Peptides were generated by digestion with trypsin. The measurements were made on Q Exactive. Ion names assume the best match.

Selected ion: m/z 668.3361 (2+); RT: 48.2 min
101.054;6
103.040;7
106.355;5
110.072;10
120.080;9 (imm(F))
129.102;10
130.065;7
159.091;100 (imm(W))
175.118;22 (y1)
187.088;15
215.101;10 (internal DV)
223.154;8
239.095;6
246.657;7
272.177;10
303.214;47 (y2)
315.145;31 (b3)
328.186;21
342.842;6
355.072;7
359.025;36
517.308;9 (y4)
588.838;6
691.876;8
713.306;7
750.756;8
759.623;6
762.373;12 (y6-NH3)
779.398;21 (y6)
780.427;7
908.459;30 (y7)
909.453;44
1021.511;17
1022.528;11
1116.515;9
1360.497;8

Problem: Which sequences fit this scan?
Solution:
1) GAWLEFDVDKR, probability 99%

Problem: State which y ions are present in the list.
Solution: y1, y2, y4, y6 and y7.

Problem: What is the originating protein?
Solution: DNA-directed RNA polymerase subunit beta (rpoB, P9WGY9), residues 209 to 219.